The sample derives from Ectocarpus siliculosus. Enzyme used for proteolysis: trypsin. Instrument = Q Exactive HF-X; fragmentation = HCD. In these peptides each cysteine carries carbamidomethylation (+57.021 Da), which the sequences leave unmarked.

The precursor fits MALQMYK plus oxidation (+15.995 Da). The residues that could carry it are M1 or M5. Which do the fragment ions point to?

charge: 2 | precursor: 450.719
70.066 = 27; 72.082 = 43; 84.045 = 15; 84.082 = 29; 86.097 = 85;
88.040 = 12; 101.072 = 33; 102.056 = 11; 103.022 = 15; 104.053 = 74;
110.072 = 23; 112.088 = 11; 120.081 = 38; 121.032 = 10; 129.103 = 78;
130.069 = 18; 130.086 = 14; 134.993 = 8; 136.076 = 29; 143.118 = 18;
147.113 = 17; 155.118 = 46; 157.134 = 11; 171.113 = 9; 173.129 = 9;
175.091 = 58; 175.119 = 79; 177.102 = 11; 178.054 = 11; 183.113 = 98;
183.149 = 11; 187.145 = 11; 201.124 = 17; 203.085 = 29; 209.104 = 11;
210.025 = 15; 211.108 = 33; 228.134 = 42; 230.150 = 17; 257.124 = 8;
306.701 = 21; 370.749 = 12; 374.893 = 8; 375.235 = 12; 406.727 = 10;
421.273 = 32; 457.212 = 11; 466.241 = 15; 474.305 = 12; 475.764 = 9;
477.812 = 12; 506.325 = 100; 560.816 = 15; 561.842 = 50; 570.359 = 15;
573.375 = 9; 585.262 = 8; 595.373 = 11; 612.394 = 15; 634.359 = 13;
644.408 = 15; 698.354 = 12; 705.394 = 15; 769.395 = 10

The assignment to M5 agrees with b2 at 203.085, y3 at 457.212 and y5 at 698.354, while the assignment to M1 does not. The modified residue is M5: MALQM[Oxidation]YK.

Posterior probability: 99%
Fragment ions:
y1: 147.113
y3: 457.212
y5: 698.354
y6: 769.395
b2: 203.085
y1-H2O: 129.103
y1-NH3: 130.086
y5-CH4SO: 634.359
y6-CH4SO: 705.394
a2: 175.091
immonium Q-NH3: 84.045
immonium K-NH3: 84.082
immonium L/I: 86.097
immonium Q: 101.072
immonium M: 104.053
immonium Y: 136.076
Further peaks fit a co-eluting peptide: AGQAVVSIR (2+, m/z 450.77): y1 175.119, b3 257.124, y3 375.235, y4 474.305, y5 573.375, y6 644.408